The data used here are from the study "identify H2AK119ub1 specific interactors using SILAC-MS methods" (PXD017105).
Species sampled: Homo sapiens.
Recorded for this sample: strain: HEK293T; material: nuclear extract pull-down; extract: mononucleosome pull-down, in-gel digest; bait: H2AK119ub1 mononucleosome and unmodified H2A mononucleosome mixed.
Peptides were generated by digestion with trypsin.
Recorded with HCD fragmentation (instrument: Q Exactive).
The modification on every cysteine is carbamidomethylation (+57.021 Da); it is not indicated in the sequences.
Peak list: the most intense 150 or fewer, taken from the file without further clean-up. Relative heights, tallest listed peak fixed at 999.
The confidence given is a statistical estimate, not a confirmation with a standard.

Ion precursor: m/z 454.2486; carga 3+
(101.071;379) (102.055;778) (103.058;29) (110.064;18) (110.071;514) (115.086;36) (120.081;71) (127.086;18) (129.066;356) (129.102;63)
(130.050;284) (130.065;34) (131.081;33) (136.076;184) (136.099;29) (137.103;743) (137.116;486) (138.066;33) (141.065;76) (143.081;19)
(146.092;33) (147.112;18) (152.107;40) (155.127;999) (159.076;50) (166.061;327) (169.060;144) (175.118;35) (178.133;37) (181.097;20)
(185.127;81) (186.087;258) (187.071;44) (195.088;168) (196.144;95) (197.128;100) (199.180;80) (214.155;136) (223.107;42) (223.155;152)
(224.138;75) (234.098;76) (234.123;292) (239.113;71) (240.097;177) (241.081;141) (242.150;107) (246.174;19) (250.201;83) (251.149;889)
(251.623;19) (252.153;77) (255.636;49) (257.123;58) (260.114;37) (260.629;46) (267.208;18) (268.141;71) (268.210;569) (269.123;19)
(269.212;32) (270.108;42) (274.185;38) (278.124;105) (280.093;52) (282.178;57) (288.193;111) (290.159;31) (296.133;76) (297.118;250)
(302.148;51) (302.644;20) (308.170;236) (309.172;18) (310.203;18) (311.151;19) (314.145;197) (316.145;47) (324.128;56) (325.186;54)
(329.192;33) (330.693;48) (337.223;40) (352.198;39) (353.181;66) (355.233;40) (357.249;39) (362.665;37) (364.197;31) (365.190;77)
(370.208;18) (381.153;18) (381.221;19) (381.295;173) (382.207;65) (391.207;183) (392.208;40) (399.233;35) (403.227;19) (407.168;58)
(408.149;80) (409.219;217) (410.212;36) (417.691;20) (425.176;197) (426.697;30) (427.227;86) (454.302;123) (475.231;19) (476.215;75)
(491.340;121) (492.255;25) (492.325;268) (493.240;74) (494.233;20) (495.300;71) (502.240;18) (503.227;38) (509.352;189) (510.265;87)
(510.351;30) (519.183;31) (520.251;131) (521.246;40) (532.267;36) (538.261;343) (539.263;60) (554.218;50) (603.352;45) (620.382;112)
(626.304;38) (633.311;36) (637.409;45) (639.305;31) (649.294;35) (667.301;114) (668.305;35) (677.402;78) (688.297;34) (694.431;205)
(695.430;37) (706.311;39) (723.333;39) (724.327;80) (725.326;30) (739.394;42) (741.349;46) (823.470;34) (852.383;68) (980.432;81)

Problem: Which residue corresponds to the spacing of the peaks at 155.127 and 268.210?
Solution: The spacing of 113.083 matches leucine or isoleucine (L/I), whose residue mass is 113.084.

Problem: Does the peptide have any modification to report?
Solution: Yes, modified as follows: a heavy SILAC label on K12.

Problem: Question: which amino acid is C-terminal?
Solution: Lysine, i.e. K.

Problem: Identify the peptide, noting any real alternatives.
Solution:
1. IHGTEEGQQILK(+8.01) (99%)

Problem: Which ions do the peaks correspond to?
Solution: y1+ 155.13; y2+ 268.21; y3+ 381.30; y4+ 509.35; y5+ 637.41; y6+ 694.43; y7+ 823.47; b2+ 251.15; b3+ 308.17; b4+ 409.22; b5+ 538.26; b6+ 667.30; b7+ 724.33; b7++ 362.67; b8+ 852.38; b8++ 426.70; b9+ 980.43; y1-H2O+ 137.12; y2-H2O+ 250.20; y4-H2O+ 491.34; y4-NH3+ 492.33; y5-NH3+ 620.38; y6-NH3+ 677.40; b3-H2O+ 290.16; b4-H2O+ 391.21; b5-H2O+ 520.25; b5-H2O++ 260.63; b6-H2O+ 649.29; b7-H2O+ 706.31; b8-H2O++ 417.69; a2+ 223.16; a4+ 381.22; a5+ 510.27; a6+ 639.31; internal HGT-H2O 278.12; internal HGT 296.13; internal GQQ 314.15; internal QIL 355.23; internal QQI 370.21; internal HGTE 425.18; internal GQQI 427.23; imm Q 101.07; imm E 102.06; imm H 110.07; imm E iso1 103.06; b2+ iso1 252.15; y2+ iso1 269.21; b3+ iso1 309.17; b4-H2O+ iso1 392.21; b5+ iso1 539.26; b6+ iso1 668.31; y6+ iso1 695.43; b7+ iso1 725.33

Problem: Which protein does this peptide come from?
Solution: Nuclear mitotic apparatus protein 1 (NUMA1, Q14980), residues 43 to 54.

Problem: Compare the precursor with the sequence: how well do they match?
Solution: By calculation the m/z is 454.2485, which means an error of +0.1 ppm.